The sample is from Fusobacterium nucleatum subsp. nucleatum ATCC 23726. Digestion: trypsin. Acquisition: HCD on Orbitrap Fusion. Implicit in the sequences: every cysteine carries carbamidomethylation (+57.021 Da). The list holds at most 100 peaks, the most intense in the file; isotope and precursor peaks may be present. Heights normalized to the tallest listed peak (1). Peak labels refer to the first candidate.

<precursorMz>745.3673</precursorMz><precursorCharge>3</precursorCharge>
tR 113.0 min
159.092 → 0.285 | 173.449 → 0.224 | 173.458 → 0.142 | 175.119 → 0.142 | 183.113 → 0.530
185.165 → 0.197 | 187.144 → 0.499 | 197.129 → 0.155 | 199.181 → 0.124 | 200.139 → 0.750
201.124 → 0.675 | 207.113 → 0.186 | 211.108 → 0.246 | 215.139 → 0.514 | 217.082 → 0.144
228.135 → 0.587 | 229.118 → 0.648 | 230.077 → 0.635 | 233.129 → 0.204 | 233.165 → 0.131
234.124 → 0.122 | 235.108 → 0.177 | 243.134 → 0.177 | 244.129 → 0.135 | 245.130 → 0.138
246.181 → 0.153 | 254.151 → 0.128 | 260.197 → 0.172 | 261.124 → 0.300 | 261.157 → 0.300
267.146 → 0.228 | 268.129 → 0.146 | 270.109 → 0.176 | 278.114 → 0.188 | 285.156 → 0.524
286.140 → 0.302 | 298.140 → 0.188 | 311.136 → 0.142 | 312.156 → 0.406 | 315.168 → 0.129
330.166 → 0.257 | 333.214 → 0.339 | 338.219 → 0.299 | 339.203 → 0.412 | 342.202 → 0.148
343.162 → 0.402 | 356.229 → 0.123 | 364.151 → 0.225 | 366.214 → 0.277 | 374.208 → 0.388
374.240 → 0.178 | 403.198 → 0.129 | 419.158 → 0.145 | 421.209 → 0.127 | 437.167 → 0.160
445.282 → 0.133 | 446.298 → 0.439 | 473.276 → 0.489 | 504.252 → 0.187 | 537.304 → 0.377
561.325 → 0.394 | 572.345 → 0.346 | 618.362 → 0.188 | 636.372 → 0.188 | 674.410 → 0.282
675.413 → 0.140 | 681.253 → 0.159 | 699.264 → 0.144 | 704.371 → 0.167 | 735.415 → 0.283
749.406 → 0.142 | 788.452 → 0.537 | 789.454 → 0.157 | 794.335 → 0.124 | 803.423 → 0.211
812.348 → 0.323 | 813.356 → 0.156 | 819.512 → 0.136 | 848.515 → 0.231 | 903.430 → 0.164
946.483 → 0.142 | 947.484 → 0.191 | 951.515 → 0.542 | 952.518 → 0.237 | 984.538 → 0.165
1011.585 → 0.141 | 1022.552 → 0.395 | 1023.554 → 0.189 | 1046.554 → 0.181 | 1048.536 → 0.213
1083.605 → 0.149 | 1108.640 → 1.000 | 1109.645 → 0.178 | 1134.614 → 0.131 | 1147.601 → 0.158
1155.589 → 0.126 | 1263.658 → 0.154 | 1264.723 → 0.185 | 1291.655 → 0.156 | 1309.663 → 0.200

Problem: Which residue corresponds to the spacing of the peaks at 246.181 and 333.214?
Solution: Gap of 87.033 observed, consistent with residue mass 87.032 for serine (S).

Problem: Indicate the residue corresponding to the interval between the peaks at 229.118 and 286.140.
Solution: The spacing comes out at 57.022. That corresponds to glycine (G), residue mass 57.021.

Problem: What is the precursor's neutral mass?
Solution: Neutral mass: 2233.080 Da; formula: (m/z − 1.00728) × 3.

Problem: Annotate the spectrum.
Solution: 246.181 y2, 333.214 y3, 446.298 y4, 561.325 y5, 674.410 y6, 788.452 y7, 951.515 y8, 1022.552 y9, 1309.663 y12, 229.118 b2, 286.140 b3, 812.348 b7, 215.139 y4-NH3²⁺, 1291.655 y12-H2O, 211.108 b2-H2O, 268.129 b3-H2O, 794.335 b7-H2O, 201.124 a2, 342.202 int. LDL, 343.162 int. NLD, 364.151 int. TDF, 437.167 int. DGYT, 675.413 y6+i, 789.454 y7+i, 813.356 b7+i, 952.518 y8+i, 1023.554 y9+i

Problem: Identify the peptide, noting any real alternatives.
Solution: {"IDGYTDFIGTEAYNLDLSVK": "99%"}

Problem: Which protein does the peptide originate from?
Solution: OmpA family protein (ompF, D5RC11), residues 111 to 130.

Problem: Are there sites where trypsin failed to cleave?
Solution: There are none.

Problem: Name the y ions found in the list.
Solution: y2, y3, y4, y5, y6, y7, y8, y9 and y12.